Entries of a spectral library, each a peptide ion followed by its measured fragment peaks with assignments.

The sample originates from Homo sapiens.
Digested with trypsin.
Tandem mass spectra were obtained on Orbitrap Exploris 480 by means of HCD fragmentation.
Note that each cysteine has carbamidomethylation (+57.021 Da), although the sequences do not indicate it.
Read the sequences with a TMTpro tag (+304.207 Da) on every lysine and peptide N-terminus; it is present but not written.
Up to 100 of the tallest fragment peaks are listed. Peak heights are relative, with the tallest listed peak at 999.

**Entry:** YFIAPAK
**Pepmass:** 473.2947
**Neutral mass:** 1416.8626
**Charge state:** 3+
          mz        Abund          ion
--------------------------------------
     120.081          229       imm. F
     141.102          230   int. AP-CO
     169.097          101      int. AP
     173.150           18
     220.645           11
     230.170          137
     248.194           14
     304.230           10
     305.214          122      tag ion
     309.707           16
     310.208          241         y3++
     388.288           28
     440.283          154           a1
     450.318           22
     451.320          435           y1
     464.295           22
     465.292           12
     467.273           34
     468.277          724           b1
     521.354           31
     522.357          579           y2
     532.341           15
     566.325           12
     571.356           12
     587.351          209           a2
     614.342           52
     615.346          999           b2
     618.407           22
     619.409          359           y3
     690.448           36           y4
     700.435           92           a3
     727.435           14
     728.430          271           b3
     771.473           11           a4
     799.467           45           b4
//
Confidence: 0.99

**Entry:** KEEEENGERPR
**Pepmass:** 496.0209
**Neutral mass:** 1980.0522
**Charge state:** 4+
          mz        Abund          ion
--------------------------------------
     110.071           95
     112.039          108
     112.087          235   imm. R-NH3
     112.112           92
     113.071           83
     115.087          117
     116.071           76
     120.069          116
     136.062          146
     136.076          582
     142.061           74
     152.057          105
     155.082           92
     155.118          282
     157.108           89       y1-H2O
     158.092          216       y1-NH3
     175.119          999           y1
     183.113           92
     214.640          114         y3++
     230.170          431
     240.098          163
     243.109           73
     255.145          176       y2-NH3
     265.667          104
     266.674          111
     272.172          390           y2
     283.140           80
     284.172          110
     288.203           82
     302.193           75
     305.215          275      tag ion
     316.190           92
     324.206           97
     333.188          143
     350.236           92
     364.694          171         y6++
     367.230          219
     369.262          109         b1++
     376.251           87
     388.288          172
     392.247          115
     400.230          142
     411.246           80       y3-NH3
     429.215          108         y7++
     433.787           82         b2++
     451.320          455
     491.277          102
     493.294          918
     498.311           78
     519.252          421
     562.827          111         b4++
     579.381           95
     591.352           78
     597.310          134       y5-NH3
     603.646           87
     608.650          103
     608.984          221
     609.319          357
     621.322           72
     628.843           74
     630.284           78
     636.400          289
     647.405           89
     648.293          296
     656.852          114
     664.361          248
     664.862          583
     665.363          754
     675.400          163
     690.373          117
     711.355          142       y6-NH3
     733.454          219
     811.358          415
     819.406           85
     825.397           76
     825.899           85
     826.903          118
     827.404          228
     833.451          270
     833.908          142
     834.463          301
     834.913          147
     835.463          406
     835.916          426
     836.439          352
     840.393           87       y7-NH3
     910.427           75
    1155.573           89
    1156.573           89
    1157.579           99
    1158.582          114
    1170.587          244
    1171.590          306
    1173.599          344
    1174.602          359
    1175.604          366
    1200.589           80
    1203.603           75
    1204.607           76
    1227.524           85      y10-NH3
//
Confidence: 0.99

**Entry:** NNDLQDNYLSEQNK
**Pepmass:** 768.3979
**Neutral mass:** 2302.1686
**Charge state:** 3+
          mz        Abund          ion
--------------------------------------
     110.071           54
     112.050           16
     119.049           31
     136.062           33
     136.076          556       imm. Y
     152.056           28
     173.150           20
     175.119           22
     181.060           22
     183.113           18  int. LS-H2O
     185.055           33
     189.087           50   int. SE-CO
     194.647           22
     198.087           16
     199.071           30  int. SE-H2O
     201.123           27      int. LS
     202.082           24   int. ND-CO
     217.082           65      int. SE
     226.082           45
     227.066           64
     230.077          103      int. ND
     230.170          159
     233.092           23
     240.098           35  int. EQ-H2O
     242.150           35      int. LQ
     243.109           17      int. QN
     244.093          130      int. QD
     249.159           37
     250.118           52   int. NY-CO
     258.108           18      int. EQ
     267.154           29
     278.113           22      int. NY
     296.088           17
     305.214          187      tag ion
     312.155           18
     313.114           36
     316.154           38
     323.098           17
     324.667          175
     330.108           23
     338.209           61
     340.125           34
     340.151           16
     341.109           40
     341.180           22
     345.140           17     int. SEQ
     346.176           17
     348.119           35
     349.693           41
     355.125           17
     357.176           24     int. DLQ
     358.135           54     int. QDN
     358.698           31
     381.209           78
     388.288          165
     393.140           43     int. DNY
     419.257          119           b1
     436.233           16
     445.239           20
     451.319          322           y1
     476.177           21
     493.746           19
     494.238           20
     502.752           36
     533.300          135           b2
     537.263           19
     548.336           49       y2-NH3
     559.773           26
     565.362          385           y2
     576.336           22
     618.303           16
     631.300           46       b3-NH3
     632.793           27
     641.305          196
     647.323           38
     648.327          999           b3
     675.411           22       y3-H2O
     676.394          122       y3-NH3
     693.421          139           y3
     733.416           60           a4
     744.384           29       b4-NH3
     760.413           19
     761.411          589           b4
     778.438           28
     787.424           16
     804.453           35       y4-H2O
     805.441           25       y4-NH3
     822.463           93           y4
     861.475           34           a5
     889.469          218           b5
     892.471           65       y5-NH3
     909.496          220           y5
     987.472           25       b6-NH3
    1004.496          167           b6
    1022.583           54           y6
    1090.547           25           a7
    1101.514           41       b7-NH3
    1118.539          240           b7
    1253.607           40           a8
    1281.601           43           b8
//
Confidence: 0.99

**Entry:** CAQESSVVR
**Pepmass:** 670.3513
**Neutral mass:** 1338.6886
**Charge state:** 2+
          mz        Abund          ion
--------------------------------------
     110.071           72
     112.050          180
     112.087           58   imm. R-NH3
     116.071           33
     136.062          999
     141.066           40
     152.057          574
     153.041           41
     155.082           39
     156.052           54
     157.109           45       y1-H2O
     158.092           84       y1-NH3
     167.081           44
     171.149           32
     173.056           34
     173.150           76
     175.119          540           y1
     175.156           58
     181.061           31
     195.076           82
     213.087           42
     217.082           35
     227.066           49
     230.170          376
     232.083           32
     232.140           46
     234.169           36
     241.082           90
     244.093           37
     245.077          202
     248.194           52
     257.161           61       y2-NH3
     266.113           34
     274.188           46           y2
     276.216           34
     286.102           31
     305.214          242      tag ion
     310.103           32
     312.049          260
     322.241           53
     323.225           53
     324.155           35
     327.211           31
     330.060           45
     338.098          142
     348.256           39
     349.196           37
     356.109          148
     369.262           33
     373.256           39           y3
     374.235           32
     377.145           46
     379.125           42
     388.288           63
     449.130           76
     451.320           74
     462.303           34
     465.245           96           b1
     467.140           50
     502.607           32
     518.824           71
     519.324          130
     520.341           77
     522.147           37
     536.283           75           b2
     540.847           56
     547.319          165           y5
     554.343           79
     580.390           33
     582.394           39
     582.853          118
     583.355          129
     583.399          160
     604.375           32
     605.808           35
     618.873           55
     626.441           52
     652.398           43
     664.340           75           b3
     676.361           35           y6
     793.383           42           b4
     862.410           32       b5-H2O
     875.459           81           y8
     923.555           35
     949.439           80       b6-H2O
     967.449           87           b6
    1009.575           40
    1054.476           43
    1066.515           53           b7
    1110.534           65
    1165.565           80
    1166.552          174
    1171.391           40
    1181.567           45
    1182.563          294
    1183.574          891
    1184.576          932
    1211.576           52
    1212.572           66
    1350.677           35
//
Confidence: 0.99